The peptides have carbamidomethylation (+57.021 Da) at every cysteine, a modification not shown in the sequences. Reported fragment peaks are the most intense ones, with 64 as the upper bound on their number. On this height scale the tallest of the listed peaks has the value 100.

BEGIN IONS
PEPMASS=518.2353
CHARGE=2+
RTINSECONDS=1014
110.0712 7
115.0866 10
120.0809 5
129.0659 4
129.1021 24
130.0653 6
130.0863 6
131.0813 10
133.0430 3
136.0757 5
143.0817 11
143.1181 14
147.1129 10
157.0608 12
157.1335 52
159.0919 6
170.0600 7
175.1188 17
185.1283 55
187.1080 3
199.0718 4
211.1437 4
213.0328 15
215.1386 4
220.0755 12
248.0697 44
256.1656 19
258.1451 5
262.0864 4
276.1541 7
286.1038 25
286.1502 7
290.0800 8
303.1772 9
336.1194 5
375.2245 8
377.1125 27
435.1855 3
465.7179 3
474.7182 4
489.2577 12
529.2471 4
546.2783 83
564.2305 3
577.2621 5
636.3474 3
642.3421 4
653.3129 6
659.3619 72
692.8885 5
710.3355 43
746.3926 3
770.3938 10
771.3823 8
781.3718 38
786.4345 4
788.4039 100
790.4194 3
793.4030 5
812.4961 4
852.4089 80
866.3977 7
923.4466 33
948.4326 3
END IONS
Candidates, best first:
- SCELGWQR (almost certain, 99%)
Modifications: only the fixed ones | Molecular formula: C43H66N14O14S | Bonds covered: 7 of 7 | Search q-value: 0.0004 | Source protein: A disintegrin and metalloproteinase with thrombospondin motifs 1 (ADAMTS1, Q9UHI8) | Protein positions: 869-876 | Organism: Homo sapiens | Measured neutral mass: 1034.456 Da | Order not fixed by the main ion series: none
Ion assignments: 175.1188 = y1 | 303.1772 = y2 | 489.2577 = y3 | 546.2783 = y4 | 659.3619 = y5 | 788.4039 = y6 | 948.4326 = y7 | 474.7182 = y7 2+ | 248.0697 = b2 | 377.1125 = b3 | 286.1502 = y2-NH3 | 529.2471 = y4-NH3 | 770.3938 = y6-H2O | 771.3823 = y6-NH3 | 465.7179 = y7-H2O 2+ | 220.0755 = a2 | 262.0864 = int CE-CO | 290.0800 = int CE | 133.0430 = imm C(cam) | 159.0919 = imm W

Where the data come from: The sample derives from Homo sapiens. Conditions of this sample: material: cell lysate affinity pull-down. Protein cleavage by trypsin. These are HCD spectra acquired on Q Exactive Plus.